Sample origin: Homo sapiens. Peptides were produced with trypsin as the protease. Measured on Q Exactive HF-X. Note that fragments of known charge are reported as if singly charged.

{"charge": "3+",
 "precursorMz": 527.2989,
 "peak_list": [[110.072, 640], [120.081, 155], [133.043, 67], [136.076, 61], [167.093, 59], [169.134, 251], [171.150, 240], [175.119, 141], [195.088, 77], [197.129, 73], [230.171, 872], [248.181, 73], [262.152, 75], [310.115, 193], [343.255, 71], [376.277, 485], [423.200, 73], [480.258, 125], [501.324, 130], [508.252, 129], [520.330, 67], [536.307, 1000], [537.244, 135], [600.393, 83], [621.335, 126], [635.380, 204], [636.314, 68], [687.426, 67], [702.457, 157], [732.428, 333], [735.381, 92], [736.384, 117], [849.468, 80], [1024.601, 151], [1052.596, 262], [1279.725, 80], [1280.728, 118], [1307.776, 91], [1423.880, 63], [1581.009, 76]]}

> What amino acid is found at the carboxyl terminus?
K, lysine.

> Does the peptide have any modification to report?
Yes, the peptide has carbamidomethylation on C11 and a TMT 6/10/11-plex tag on K12.

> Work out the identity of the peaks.
y_1+ +K[TMT6plex] = 376.28, y_2+ +C[Carbamidomethyl] = 536.31, y_3+ +V = 635.38, y_4+ +P = 732.43, b_5+ = 508.25, b_6+ +L = 621.34, b_7+ +N = 735.38, a_2+ = 171.15, a_5+ = 480.26, internal GH-CO = 167.09, internal PV-CO = 169.13, internal GH = 195.09, internal PV = 197.13, internal DGH = 310.12, internal DGHL = 423.20, Imm-H = 110.07, Imm-C(cam) = 133.04, whole tag = 230.17

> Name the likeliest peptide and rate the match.
#1 VVDGHLNLPVC[Carbamidomethyl]K[TMT6plex]: 0.99

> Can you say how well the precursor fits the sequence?
The error is -0.4 ppm relative to the theoretical m/z of 527.2991.

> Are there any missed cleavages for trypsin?
Zero.

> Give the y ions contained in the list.
y1, y2, y3 and y4.